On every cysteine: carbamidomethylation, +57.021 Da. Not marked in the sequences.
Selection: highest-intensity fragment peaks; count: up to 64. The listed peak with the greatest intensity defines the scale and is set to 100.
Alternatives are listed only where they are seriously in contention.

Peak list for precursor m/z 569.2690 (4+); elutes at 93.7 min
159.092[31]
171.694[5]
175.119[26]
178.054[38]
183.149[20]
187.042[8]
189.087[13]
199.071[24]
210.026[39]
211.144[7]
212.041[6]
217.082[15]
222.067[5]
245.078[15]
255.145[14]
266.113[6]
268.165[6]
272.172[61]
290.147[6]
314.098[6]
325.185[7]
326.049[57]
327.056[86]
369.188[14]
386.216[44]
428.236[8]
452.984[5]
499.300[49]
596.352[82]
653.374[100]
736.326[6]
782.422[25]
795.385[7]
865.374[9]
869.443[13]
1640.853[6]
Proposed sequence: RRDAPSEWYDESEGPLNPR, probability 99%
Modifications: none; Calculated monoisotopic mass: 2273.0461 Da; Mass error: +0.3 ppm; Share of listed intensity explained: 65%; Protein's organism: Leishmania tarentolae
Explained peaks:
159.092[31] <imm. W>
171.694[5] <?>
175.119[26] <y1>
178.054[38] <?>
183.149[20] <int. PL-CO>
187.042[8] <?>
189.087[13] <int. SE-CO>
199.071[24] <int. SE-H2O>
210.026[39] <?>
211.144[7] <int. PL>
212.041[6] <?>
217.082[15] <int. SE>
222.067[5] <?>
245.078[15] <int. DE>
255.145[14] <y2-NH3>
266.113[6] <?>
268.165[6] <int. GPL>
272.172[61] <y2>
290.147[6] <?>
314.098[6] <?>
325.185[7] <?>
326.049[57] <?>
327.056[86] <?>
369.188[14] <y3-NH3>
386.216[44] <y3>
428.236[8] <b3>
452.984[5] <?>
499.300[49] <y4>
596.352[82] <y5>
653.374[100] <y6>
736.326[6] <?>
782.422[25] <y7>
795.385[7] <?>
865.374[9] <?>
869.443[13] <y8>
1640.853[6] <?>

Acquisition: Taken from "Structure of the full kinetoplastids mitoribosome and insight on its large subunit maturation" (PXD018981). Species listed for the study: Leishmania tarentolae and Trypanosoma cruzi cruzi. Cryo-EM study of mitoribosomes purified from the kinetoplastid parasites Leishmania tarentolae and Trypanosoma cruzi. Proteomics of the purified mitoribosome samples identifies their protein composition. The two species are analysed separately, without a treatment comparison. Cleaved with trypsin. Measurements were performed with Q Exactive as the instrument.